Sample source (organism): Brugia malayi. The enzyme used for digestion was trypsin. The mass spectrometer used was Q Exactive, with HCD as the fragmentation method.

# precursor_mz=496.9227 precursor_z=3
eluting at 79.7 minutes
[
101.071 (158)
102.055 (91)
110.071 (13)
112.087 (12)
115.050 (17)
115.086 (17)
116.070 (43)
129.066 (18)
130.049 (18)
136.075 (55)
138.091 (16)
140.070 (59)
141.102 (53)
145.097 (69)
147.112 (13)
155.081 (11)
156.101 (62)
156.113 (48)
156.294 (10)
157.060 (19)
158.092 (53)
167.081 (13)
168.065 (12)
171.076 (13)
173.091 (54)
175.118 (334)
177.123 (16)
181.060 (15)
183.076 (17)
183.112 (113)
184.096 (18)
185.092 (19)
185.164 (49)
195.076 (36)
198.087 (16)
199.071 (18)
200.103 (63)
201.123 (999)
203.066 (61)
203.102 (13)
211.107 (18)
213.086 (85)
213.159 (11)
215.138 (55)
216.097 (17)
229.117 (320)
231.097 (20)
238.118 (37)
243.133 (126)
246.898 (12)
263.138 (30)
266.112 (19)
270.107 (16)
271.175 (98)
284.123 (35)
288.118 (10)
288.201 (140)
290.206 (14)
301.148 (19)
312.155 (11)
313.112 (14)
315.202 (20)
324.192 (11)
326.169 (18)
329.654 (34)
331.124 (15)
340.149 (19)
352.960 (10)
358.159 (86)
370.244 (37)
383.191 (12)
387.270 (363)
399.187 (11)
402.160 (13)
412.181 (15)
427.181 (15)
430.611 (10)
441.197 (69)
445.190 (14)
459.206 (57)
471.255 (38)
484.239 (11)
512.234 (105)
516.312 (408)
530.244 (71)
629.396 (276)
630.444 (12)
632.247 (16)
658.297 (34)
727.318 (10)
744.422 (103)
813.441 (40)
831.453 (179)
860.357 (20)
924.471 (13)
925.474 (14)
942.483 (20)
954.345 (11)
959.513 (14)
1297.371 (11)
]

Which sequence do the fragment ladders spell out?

The neutral mass is 1487.746 Da for the 3+ precursor at m/z 496.9227.

y ions, from the C-terminus, starting at water plus a proton (19.018):
y1 175.118: +156.100 = R
y2 288.201: +113.083 = L/I
y3 387.270: +99.069 = V
y4 516.312: +129.042 = E
y5 629.396: +113.084 = L/I
y6 744.422: +115.026 = D
y7 831.453: +87.031 = S
y8 959.513: +128.060 = Q
MH+ minus the last y ion: 529.24 = a gap that this step does not resolve

b series read N-terminus first; origin at a proton (1.007):
b2 229.117: +228.110 = a gap, perhaps D + L/I, or E + V, or M + P
b3 358.159: +129.042 = E
b4 459.206: +101.047 = T
b5 530.244: +71.038 = A
b6 658.297: +128.053 = Q
b8 860.357: +202.060 = a gap, perhaps A + M, or D + S

Combined: {228.110}ETAQSDLEVLR. These steps give only the mass of each gap. Each L may be isoleucine.

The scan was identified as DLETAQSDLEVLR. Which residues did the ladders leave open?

228.110 = DL (calculated 228.111)
Calculated mass 1487.747 Da; observed 1487.746 Da.

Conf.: 0.99
Peaks accounted for: 101.071 = immonium Q | 102.055 = immonium E | 112.087 = immonium R-NH3 | 145.097 = internal TA-CO | 155.081 = internal TA-H2O | 158.092 = y1-NH3 | 173.091 = internal TA | 175.118 = y1 | 185.164 = internal VL-CO | 198.087 = internal QS-H2O | 200.103 = internal AQ | 201.123 = a2 | 203.066 = internal SD | 203.102 = internal ET-CO | 211.107 = b2-H2O | 213.086 = internal ET-H2O | 213.159 = internal VL | 215.138 = internal LE-CO | 216.097 = internal QS | 229.117 = b2 | 231.097 = internal ET | 243.133 = internal LE | 271.175 = y2-NH3 | 288.201 = y2 | 301.148 = internal TAQ | 313.112 = internal QSD-H2O | 315.202 = y5^2+ | 331.124 = internal QSD | 340.149 = b3-H2O | 358.159 = b3 | 370.244 = y3-NH3 | 387.270 = y3 | 402.160 = internal AQSD | 441.197 = b4-H2O | 445.190 = internal SDLE | 459.206 = b4 | 471.255 = y8-H2O^2+ | 512.234 = b5-H2O | 516.312 = y4 | 530.244 = b5 | 629.396 = y5 | 658.297 = b6 | 727.318 = b7-H2O | 744.422 = y6 | 813.441 = y7-H2O | 831.453 = y7 | 860.357 = b8 | 942.483 = y8-NH3 | 959.513 = y8